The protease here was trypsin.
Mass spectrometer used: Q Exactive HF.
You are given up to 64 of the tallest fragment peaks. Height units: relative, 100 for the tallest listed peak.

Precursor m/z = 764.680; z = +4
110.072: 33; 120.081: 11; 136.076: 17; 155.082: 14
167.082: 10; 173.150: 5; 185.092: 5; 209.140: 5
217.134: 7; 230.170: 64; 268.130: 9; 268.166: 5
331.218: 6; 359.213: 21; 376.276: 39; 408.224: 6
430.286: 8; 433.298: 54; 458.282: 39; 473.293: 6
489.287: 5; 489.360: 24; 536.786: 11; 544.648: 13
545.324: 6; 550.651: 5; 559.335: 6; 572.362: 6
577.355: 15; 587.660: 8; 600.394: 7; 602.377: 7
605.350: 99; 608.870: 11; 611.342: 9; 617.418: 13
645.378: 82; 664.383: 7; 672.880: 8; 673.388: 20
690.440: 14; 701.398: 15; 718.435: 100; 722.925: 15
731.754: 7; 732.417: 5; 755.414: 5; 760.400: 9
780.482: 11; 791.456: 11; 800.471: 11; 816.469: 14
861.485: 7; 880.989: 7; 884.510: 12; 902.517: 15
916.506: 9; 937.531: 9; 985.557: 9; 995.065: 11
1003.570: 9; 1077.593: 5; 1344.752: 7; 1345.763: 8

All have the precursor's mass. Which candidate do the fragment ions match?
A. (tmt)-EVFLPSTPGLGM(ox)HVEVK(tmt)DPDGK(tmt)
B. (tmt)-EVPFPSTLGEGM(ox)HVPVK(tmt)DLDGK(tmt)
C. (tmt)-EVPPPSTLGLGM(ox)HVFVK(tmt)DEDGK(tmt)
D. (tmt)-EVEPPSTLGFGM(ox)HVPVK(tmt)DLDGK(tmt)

Candidate A.

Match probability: 99%
Assigned peaks:
  376.276 y(1)
  433.298 y(2)
  645.378 y(4)
  760.400 y(5)
  559.335 y(6)++
  608.870 y(7)++
  1345.763 y(8)
  673.388 y(8)++
  722.925 y(9)++
  791.456 y(10)++
  1077.593 y(16)++
  359.213 b(1)
  458.282 b(2)
  605.350 b(3)
  718.435 b(4)
  902.517 b(6)
  1003.570 b(7)
  664.383 y(8)-H2O++
  884.510 b(6)-H2O
  985.557 b(7)-H2O
  331.218 a(1)
  430.286 a(2)
  577.355 a(3)
  690.440 a(4)
  155.082 PG internal
  167.082 PS-H2O internal
  185.092 PS internal
  268.166 PGL internal
  473.293 K(tmt)D internal
  572.362 VK(tmt)D internal
  110.072 imm(H)
  120.081 imm(F)
  230.170 tag ion